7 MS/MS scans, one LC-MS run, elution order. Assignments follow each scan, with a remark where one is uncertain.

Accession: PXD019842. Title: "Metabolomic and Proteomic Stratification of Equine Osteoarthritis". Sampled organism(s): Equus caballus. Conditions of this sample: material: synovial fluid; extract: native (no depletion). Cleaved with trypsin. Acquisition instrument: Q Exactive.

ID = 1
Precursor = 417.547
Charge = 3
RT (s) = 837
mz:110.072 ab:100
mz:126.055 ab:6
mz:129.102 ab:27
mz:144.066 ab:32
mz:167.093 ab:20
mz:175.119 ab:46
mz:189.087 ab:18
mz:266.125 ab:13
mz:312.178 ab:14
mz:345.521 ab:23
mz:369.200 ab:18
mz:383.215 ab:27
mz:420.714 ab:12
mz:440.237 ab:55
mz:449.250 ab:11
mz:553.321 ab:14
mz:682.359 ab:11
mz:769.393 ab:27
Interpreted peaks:
175.119,y1 +R
369.200,y2 +H[Carbamidomethyl]
440.237,y3 +A
553.321,y4 +I
682.359,y5 +E
769.393,y6 +S
449.250,y7^2+ +K
345.521,y8^3+ +H
189.087,a2
266.125,internal-AH[Carbamidomethyl]
110.072,Imm-H
Sequence: DTHKSEIAH[Carbamidomethyl]R
Certainty: 0.70
Measured neutral mass: 1249.619 Da

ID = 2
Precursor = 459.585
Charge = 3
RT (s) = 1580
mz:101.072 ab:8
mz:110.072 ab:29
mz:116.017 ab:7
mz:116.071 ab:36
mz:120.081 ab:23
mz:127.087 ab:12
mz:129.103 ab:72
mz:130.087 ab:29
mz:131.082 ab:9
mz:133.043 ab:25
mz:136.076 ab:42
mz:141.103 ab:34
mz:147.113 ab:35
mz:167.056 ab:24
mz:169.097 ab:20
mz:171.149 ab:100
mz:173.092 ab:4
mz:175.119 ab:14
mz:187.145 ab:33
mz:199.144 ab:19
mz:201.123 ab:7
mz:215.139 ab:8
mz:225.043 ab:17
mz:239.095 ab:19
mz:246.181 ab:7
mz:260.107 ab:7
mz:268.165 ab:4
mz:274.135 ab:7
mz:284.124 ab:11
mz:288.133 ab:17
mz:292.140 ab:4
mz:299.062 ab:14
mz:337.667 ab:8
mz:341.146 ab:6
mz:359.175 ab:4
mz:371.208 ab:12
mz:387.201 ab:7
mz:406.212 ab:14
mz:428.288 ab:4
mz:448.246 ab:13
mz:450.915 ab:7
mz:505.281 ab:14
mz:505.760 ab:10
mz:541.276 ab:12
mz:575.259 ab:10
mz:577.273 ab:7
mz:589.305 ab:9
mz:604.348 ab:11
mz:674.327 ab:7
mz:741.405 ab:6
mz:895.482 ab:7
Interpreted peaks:
147.113,y1 +K
246.181,y2 +V
406.212,y3 +C[Carbamidomethyl]
505.281,y4 +V
604.348,y5 +V
741.405,y6 +H
371.208,y6^2+
895.482,y8 +GP
448.246,y8^2+
505.760,y9^2+ +D
541.276,y10^2+ +A
199.144,b2 +VV
387.201,b8^2+
129.103,y1-H2O
130.087,y1-NH3
171.149,a2
268.165,internal-VPA
284.124,internal-PAD
292.140,internal-GPH
341.146,internal-PADG
359.175,internal-VVC[Carbamidomethyl]
575.259,internal-PADGPH
110.072,Imm-H
133.043,Imm-C(cam)
Sequence: VVPADGPHVVC[Carbamidomethyl]VK
Certainty: 0.75
Measured neutral mass: 1375.733 Da

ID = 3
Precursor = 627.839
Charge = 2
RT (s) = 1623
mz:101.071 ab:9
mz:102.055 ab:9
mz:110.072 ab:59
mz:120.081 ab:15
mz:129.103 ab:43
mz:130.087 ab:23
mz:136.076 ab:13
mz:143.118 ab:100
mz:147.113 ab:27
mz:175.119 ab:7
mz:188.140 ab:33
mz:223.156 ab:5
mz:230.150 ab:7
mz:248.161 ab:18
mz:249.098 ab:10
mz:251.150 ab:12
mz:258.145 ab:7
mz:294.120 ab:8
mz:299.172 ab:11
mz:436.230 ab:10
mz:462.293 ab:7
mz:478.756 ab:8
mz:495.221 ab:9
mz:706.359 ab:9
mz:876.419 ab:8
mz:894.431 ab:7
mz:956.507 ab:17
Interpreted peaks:
147.113,y1 +K
248.161,y2 +T
462.293,y4 +TL
706.359,y6 +ED
956.507,y8 +HL
478.756,y8^2+
299.172,b2 +[Carbamidomethyl]-LQ
436.230,b3 +H
894.431,b7
129.103,y1-H2O
130.087,y1-NH3
230.150,y2-H2O
876.419,b7-H2O
143.118,a1
223.156,internal-HL-CO
251.150,internal-HL
495.221,internal-HLED
101.071,Imm-Q
102.055,Imm-E
110.072,Imm-H
Sequence: [Carbamidomethyl]-LQHLEDTLTK
Certainty: 0.70
Measured neutral mass: 1253.663 Da

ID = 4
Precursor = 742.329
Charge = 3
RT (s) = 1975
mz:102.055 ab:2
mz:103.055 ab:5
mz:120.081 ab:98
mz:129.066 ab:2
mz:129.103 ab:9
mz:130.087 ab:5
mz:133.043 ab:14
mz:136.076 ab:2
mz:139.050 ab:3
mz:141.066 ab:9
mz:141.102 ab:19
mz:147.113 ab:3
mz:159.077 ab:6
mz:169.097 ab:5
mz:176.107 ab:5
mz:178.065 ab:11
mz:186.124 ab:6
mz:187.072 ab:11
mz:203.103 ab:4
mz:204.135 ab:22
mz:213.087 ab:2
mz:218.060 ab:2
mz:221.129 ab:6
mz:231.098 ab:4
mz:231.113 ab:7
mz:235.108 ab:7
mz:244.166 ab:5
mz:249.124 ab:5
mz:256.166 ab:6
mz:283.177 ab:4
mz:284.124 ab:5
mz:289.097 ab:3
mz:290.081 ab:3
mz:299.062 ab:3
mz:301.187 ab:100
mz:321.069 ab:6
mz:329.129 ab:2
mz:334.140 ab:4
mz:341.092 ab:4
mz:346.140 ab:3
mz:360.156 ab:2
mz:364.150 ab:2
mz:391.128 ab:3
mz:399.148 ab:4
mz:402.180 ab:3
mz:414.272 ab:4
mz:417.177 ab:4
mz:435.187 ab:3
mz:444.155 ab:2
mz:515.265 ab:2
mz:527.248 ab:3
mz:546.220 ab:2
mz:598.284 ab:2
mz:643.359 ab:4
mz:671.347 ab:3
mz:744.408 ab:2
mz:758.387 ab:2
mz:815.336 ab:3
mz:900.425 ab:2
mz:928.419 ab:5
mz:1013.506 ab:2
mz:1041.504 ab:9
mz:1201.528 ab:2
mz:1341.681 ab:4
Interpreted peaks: -
Sequence: unassigned
Measured neutral mass: 2223.965 Da

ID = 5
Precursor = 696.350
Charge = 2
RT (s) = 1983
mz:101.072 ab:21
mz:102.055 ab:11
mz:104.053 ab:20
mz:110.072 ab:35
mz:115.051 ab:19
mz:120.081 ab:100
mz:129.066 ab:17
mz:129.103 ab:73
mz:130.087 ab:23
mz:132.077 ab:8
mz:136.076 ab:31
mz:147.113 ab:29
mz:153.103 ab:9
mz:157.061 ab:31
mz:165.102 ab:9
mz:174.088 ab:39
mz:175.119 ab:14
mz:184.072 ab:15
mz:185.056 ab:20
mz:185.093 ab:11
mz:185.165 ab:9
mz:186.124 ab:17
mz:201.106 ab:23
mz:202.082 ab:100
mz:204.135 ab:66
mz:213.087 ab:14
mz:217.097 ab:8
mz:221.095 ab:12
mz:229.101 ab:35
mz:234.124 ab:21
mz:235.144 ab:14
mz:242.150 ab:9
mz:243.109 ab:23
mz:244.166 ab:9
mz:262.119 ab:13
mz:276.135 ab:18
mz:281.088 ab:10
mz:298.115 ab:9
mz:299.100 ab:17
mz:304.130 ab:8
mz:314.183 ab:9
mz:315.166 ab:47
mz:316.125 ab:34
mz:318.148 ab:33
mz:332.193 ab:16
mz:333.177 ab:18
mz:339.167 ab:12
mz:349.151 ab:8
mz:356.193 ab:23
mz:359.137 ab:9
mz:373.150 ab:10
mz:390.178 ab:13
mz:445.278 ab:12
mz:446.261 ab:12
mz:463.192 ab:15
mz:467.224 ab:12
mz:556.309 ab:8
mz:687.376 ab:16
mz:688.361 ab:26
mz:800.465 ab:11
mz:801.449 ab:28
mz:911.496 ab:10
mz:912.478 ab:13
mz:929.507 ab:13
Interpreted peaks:
147.113,y1 +K
204.135,y2 +G
332.193,y3 +Q
445.278,y4 +L
688.361,y6 +N[Deamidated]Q
801.449,y7 +L
929.507,y8 +Q
202.082,b2 +NS
316.125,b3 +N
463.192,b4 +F
129.103,y1-H2O
130.087,y1-NH3
186.124,y2-H2O
314.183,y3-H2O
315.166,y3-NH3
556.309,y5-NH3
912.478,y8-NH3
184.072,b2-H2O
185.056,b2-NH3
298.115,b3-H2O
299.100,b3-NH3
174.088,a2
234.124,internal-NF-CO
242.150,internal-QL
262.119,internal-NF
276.135,internal-FQ
349.151,internal-SNF
390.178,internal-NFQ
101.072,Imm-Q
120.081,Imm-F
Sequence: NSNFQLN[Deamidated]QLQGK
Certainty: 0.80
Alternative assignments: NSNFQLNQ[Deamidated]LQGK, probability 0.15
These differ only in where the modification sits.
Measured neutral mass: 1390.685 Da

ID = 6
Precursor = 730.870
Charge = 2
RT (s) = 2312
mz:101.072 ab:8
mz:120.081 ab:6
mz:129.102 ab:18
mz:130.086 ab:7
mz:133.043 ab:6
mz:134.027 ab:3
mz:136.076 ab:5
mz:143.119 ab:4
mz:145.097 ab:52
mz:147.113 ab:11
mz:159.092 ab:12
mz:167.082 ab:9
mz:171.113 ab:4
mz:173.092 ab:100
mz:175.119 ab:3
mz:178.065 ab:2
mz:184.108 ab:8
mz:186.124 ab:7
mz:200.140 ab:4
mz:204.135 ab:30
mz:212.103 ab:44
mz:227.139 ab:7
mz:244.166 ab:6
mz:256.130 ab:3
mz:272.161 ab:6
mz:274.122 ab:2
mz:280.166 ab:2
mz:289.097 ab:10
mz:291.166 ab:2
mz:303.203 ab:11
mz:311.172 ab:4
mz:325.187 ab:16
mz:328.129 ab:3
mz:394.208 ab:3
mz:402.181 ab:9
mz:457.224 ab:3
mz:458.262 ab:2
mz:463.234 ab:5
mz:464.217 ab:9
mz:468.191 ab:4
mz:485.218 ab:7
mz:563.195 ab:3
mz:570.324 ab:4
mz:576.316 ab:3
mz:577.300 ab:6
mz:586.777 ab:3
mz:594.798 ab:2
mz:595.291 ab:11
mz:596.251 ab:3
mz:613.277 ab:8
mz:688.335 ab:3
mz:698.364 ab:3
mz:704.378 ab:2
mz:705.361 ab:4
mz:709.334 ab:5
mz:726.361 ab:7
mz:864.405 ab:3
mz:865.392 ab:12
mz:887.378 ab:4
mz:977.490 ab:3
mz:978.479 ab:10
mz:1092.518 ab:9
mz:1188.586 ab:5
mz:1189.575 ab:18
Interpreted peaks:
147.113,y1 +K
204.135,y2 +G
303.203,y3 +V
463.234,y4 +C[Carbamidomethyl]
576.316,y5 +L
705.361,y6 +Q[Deamidated]
865.392,y7 +C[Carbamidomethyl]
978.479,y8 +L
1092.518,y9 +N
1189.575,y10 +P
595.291,y10^2+
173.092,b2 +TA
272.161,b3 +V
129.102,y1-H2O
130.086,y1-NH3
186.124,y2-H2O
688.335,y6-NH3
586.777,y10-NH3^2+
145.097,a2
244.166,a3
143.119,internal-AV-CO
171.113,internal-AV
184.108,internal-PN-CO
212.103,internal-PN
274.122,internal-LC[Carbamidomethyl]
311.172,internal-VPN
325.187,internal-PNL
485.218,internal-PNLC[Carbamidomethyl]
563.195,internal-C[Carbamidomethyl]Q[Deamidated]LC[Carbamidomethyl]
133.043,Imm-C(cam)
Sequence: TAVPNLC[Carbamidomethyl]Q[Deamidated]LC[Carbamidomethyl]VGK
Certainty: 0.60
Alternative assignments: TAVPN[Deamidated]LC[Carbamidomethyl]QLC[Carbamidomethyl]VGK, probability 0.10
These differ only in where the modification sits.
Measured neutral mass: 1459.725 Da

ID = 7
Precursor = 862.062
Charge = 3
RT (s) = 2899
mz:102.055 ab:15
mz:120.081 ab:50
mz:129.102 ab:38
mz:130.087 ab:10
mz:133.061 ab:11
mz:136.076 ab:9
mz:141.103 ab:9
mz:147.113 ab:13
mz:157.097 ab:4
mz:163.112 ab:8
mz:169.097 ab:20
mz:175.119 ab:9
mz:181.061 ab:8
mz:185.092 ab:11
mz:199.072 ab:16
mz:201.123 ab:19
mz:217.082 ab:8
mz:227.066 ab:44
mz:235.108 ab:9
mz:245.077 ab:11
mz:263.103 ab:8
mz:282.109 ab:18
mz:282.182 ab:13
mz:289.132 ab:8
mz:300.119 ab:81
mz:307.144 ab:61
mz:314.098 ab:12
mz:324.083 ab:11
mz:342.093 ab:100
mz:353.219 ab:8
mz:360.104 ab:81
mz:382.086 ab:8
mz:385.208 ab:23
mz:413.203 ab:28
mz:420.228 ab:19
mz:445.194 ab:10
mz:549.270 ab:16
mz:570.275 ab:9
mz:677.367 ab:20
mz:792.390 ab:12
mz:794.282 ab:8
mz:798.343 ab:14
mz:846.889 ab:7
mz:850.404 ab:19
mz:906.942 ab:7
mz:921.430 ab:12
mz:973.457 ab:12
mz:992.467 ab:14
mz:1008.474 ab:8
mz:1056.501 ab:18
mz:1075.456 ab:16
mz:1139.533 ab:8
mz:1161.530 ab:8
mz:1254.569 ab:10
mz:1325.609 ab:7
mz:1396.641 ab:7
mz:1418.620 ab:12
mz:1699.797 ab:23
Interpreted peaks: -
Sequence: none found
Measured neutral mass: 2583.164 Da